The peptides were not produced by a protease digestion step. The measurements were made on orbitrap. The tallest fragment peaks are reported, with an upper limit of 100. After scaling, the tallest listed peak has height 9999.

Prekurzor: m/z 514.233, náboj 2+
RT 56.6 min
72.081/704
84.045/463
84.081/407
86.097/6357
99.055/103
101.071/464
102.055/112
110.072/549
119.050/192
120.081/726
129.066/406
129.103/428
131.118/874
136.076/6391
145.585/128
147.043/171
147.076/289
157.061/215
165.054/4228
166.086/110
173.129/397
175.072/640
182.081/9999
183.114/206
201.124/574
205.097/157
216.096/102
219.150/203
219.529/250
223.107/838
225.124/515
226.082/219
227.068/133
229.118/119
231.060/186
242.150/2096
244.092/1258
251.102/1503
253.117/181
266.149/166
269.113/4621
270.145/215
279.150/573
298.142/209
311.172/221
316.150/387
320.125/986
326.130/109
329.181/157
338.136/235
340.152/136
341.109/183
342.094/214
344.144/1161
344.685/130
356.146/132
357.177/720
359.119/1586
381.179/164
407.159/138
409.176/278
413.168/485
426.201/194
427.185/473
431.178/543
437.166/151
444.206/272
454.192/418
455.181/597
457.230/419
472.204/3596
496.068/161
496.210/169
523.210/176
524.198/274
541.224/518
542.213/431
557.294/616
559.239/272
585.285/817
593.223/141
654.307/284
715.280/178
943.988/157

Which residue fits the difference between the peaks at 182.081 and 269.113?
Difference 87.032, in line with serine (S) (residue mass 87.032).

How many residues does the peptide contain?
Its length is 9 residues.

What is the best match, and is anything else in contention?
LQDDISSSY
Confidence: very high

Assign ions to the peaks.
182.081 [y(1) +Y], 269.113 [y(2) +S], 356.146 [y(3) +S], 242.150 [b(2) +LQ], 357.177 [b(3) +D], 472.204 [b(4) +D], 585.285 [b(5) +I], 251.102 [y(2)-H2O], 338.136 [y(3)-H2O], 225.124 [b(2)-NH3], 340.152 [b(3)-NH3], 454.192 [b(4)-H2O], 455.181 [b(4)-NH3], 654.307 [b(6)-H2O], 329.181 [a(3)], 444.206 [a(4)], 557.294 [a(5)], 147.076 [internal-SS-CO], 157.061 [internal-SS-H2O], 173.129 [internal-IS-CO], 175.072 [internal-SS], 183.114 [internal-IS-H2O], 201.124 [internal-IS], 216.096 [internal-QD-CO], 229.118 [internal-DI], 231.060 [internal-DD], 244.092 [internal-QD], 298.142 [internal-DIS-H2O], 316.150 [internal-DIS], 344.144 [internal-DDI], 359.119 [internal-QDD], 431.178 [internal-DDIS], 84.045 [Q-NH3 immonium], 86.097 [L/I immonium], 101.071 [Q immonium], 136.076 [Y immonium]

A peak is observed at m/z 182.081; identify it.
Identity of m/z 182.081: y(1) - the last residue (Y), charge 1+.

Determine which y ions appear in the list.
y1, y2 and y3.

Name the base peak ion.
m/z 182.081, ion y(1), the last residue (Y), charge 1+.